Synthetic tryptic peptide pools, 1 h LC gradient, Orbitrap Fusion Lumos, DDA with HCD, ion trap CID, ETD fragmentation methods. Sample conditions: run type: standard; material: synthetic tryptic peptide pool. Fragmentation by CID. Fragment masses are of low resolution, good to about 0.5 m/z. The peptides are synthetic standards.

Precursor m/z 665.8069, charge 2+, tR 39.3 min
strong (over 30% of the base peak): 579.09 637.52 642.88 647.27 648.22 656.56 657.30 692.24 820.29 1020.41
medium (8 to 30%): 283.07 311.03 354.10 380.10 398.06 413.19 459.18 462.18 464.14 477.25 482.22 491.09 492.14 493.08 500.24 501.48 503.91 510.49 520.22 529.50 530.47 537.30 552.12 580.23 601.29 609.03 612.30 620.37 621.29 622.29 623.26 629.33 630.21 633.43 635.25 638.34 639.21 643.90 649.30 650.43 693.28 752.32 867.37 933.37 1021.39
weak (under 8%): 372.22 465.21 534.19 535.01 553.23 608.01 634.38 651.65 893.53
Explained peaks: 656.56 parent-H2O++ | 1020.41 y8 | 820.29 y6 | 692.24 y5 | 579.09 y4 | 283.07 a2 | 621.29 b5-H2O | 933.37 y7 | 464.14 y3 | 380.10 b3-H2O | 1021.39 y8 M+1 | 311.03 b2 | 639.21 b5 | 580.23 y4 M+1 | 752.32 b6 | 867.37 b7 | 398.06 b3 | 693.28 y5 M+1
Candidate: YFSLQLDEC[+57.0215]R
P(correct): 99%
Chemical formula: C58H87N15O19S
Precursor mass error: -2.3 ppm
Explained intensity: 37%
Bond coverage: 6 of 9
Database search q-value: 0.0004
Neutral mass: 1329.599 Da
Residues whose order the peaks leave open: Y1-F2, E8-R10